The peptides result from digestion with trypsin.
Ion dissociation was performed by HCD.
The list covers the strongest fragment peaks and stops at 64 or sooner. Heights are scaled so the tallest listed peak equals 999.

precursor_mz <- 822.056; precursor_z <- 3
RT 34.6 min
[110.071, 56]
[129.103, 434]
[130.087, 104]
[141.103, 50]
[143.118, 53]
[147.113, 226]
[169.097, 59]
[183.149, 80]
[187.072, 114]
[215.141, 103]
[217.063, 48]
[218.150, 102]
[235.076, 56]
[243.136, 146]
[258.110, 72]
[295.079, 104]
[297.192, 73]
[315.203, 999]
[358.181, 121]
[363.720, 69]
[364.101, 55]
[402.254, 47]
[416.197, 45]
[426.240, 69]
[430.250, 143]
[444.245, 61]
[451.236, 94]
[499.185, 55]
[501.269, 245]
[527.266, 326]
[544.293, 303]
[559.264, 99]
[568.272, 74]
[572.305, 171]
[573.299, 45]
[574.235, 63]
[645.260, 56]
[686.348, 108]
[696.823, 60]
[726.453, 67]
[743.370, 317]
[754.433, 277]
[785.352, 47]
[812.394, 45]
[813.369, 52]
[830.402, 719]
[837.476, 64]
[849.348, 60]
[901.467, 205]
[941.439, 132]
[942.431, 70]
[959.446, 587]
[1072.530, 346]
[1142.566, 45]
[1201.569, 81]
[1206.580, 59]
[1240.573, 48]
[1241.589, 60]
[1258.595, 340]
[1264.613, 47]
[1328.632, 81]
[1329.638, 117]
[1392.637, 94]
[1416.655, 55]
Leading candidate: KMGINPIM(ox)M(ox)SAGELESGNAGEPAK
Confidence in the match: 99%
Modified residues: oxidation on M8 and oxidation on M9 | Chemical formula: C101H170N28O37S3 | Theoretical neutral mass: 2463.1444 Da | Explained intensity: 90% | Measured neutral mass: 2463.146 Da | Order not fixed by the main ion series: K1-I4, P6-I7
Fragment ions: y1-H2O 129.103; y1-NH3 130.087; PA-CO internal 141.103; y1 147.113; PA internal 169.097; GE internal 187.072; EL-CO internal 215.141; M(ox)S-H2O internal 217.063; y2 218.150; M(ox)S internal 235.076; EL internal 243.136; AGE internal 258.110; M(ox)M(ox) internal 295.079; y3-H2O 297.192; y3 315.203; PIM(ox) internal 358.181; a4 402.254; MGIN internal 416.197; y4-H2O 426.240; b4 430.250; y4 444.245; b8(2+) 451.236; y5 501.269; b5-NH3 527.266; b5 544.293; b10-H2O(2+) 559.264; b10(2+) 568.272; y6 572.305; y7 686.348; b13(2+) 696.823; y8 743.370; b7 754.433; y9-H2O 812.394; y9-NH3 813.369; y9 830.402; b8 901.467; y10-H2O 941.439; y10 959.446; y11 1072.530; b11-CH4SO 1142.566; y12 1201.569; b11 1206.580; y13-H2O 1240.573; y13 1258.595; b13-CH4SO 1328.632; y14 1329.638; b13 1392.637; y15 1416.655